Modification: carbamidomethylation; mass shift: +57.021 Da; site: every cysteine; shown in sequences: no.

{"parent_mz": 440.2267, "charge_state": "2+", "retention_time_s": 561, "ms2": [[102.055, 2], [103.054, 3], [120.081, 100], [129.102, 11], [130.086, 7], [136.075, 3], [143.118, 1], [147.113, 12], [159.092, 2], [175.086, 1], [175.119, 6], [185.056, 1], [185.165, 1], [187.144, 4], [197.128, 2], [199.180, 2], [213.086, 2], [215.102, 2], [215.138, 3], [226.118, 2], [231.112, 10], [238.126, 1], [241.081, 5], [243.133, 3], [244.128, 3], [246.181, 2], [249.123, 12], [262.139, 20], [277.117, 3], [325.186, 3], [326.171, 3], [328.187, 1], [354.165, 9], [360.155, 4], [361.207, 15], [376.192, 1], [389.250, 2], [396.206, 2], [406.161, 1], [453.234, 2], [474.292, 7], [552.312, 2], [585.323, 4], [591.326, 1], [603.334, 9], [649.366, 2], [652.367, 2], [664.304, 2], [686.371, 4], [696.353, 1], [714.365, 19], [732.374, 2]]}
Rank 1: (+27.99)-FTEIVDK (confidence 0.50) or FT(+27.99)EIVDK (confidence 0.40)
Measured neutral mass: 878.439 Da
Peak assignments (first sequence): E immonium at 102.06 | F immonium at 120.08 | y1-H2O at 129.10 | y1-NH3 at 130.09 | y1 at 147.11 | internal-VD at 215.10 | internal-EI-CO at 215.14 | internal-EI at 243.13 | y2-H2O at 244.13 | a2 at 249.12 | y2 at 262.14 | b2 at 277.12 | internal-IVD at 328.19 | y3 at 361.21 | b3 at 406.16 | y4 at 474.29 | y5-H2O at 585.32 | y5 at 603.33 | y6-H2O at 686.37

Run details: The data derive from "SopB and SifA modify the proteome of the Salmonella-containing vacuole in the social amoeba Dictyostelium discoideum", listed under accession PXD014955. Organisms in this study: Dictyostelium discoideum and Salmonella enterica subsp. enterica serovar Typhimurium str. 14028S. The sample: fraction: gel slice 5. Proteins were proteolysed with trypsin. Instrument = Q Exactive; fragmentation = HCD.